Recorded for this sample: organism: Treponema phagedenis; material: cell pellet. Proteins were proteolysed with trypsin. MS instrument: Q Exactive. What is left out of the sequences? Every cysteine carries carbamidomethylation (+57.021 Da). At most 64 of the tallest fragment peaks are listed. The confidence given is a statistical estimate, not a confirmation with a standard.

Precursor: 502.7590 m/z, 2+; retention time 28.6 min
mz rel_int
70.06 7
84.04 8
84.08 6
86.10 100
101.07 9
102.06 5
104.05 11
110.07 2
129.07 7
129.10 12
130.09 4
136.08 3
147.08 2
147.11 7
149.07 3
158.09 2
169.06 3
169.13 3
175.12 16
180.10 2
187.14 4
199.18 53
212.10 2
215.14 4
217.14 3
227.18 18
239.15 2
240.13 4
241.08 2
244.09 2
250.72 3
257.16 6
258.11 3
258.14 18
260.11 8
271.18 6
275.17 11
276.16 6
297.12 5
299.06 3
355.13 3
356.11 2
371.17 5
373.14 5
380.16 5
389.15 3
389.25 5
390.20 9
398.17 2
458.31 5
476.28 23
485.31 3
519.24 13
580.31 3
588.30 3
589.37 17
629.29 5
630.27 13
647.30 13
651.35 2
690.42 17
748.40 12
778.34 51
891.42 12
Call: LLMQEDQK (99%)
Mods: none
Elemental formula: C42H73N11O15S
Calculated monoisotopic mass: 1003.5008 Da
Error: +2.6 ppm
Matched intensity: 67%
Backbone bonds with an ion: 7 of 7
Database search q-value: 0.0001
From protein: MinD/ParA family protein (FUT82_15805, A0A0B7GXB9)
Stretches of unproven order: none
Fragment matches: y1 = 147.11, y2 = 275.17, y3 = 390.20, y4 = 519.24, y5 = 647.30, y6 = 778.34, y7 = 891.42, b2 = 227.18, y1-H2O = 129.10, y1-NH3 = 130.09, y2-H2O = 257.16, y2-NH3 = 258.14, y5-H2O = 629.29, y5-NH3 = 630.27, a2 = 199.18, int DQ = 244.09, int QE = 258.11, int MQ = 260.11, int QED-H2O = 355.13, int QED = 373.14, int MQE = 389.15, imm. E-H2O = 84.04, imm. K-NH3 = 84.08, imm. L/I = 86.10, imm. Q = 101.07, imm. E = 102.06, imm. M = 104.05